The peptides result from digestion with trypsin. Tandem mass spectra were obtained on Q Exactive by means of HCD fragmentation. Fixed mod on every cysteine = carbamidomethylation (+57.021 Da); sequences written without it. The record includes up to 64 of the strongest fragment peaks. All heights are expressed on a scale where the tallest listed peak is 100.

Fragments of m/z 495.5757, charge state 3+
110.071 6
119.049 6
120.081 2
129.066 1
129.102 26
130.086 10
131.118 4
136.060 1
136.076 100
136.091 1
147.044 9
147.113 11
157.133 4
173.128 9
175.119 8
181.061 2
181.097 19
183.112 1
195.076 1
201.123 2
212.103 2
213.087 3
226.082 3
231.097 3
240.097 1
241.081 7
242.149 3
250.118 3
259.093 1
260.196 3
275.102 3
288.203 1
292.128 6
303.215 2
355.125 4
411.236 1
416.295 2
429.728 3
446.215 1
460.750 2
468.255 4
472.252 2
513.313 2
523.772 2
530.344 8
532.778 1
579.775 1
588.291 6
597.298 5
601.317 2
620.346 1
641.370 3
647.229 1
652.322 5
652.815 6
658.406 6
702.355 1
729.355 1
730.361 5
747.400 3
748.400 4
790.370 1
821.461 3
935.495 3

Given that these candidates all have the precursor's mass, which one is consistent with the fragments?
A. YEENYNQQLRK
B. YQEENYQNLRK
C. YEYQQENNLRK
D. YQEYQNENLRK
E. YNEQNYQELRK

YQEENYQNLRK (B). Matching b and y ions: 3 for A, 12 for B, 4 for C, 7 for D and 3 for E.

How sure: very strong
Matched peaks: y1-H2O = 129.10, y1-NH3 = 130.09, Y immonium = 136.08, y1 = 147.11, int(EE-CO) = 231.10, int(EE-H2O) = 241.08, int(EE) = 259.09, b2-NH3 = 275.10, b2 = 292.13, y2 = 303.22, y6²⁺ = 411.24, y3 = 416.30, y7²⁺ = 468.26, y4-NH3 = 513.31, y8-H2O²⁺ = 523.77, y4 = 530.34, y8²⁺ = 532.78, y9-H2O²⁺ = 588.29, y9²⁺ = 597.30, y5-NH3 = 641.37, b5-NH3 = 647.23, y10-H2O²⁺ = 652.32, y10-NH3²⁺ = 652.82, y5 = 658.41, y6 = 821.46, y7 = 935.50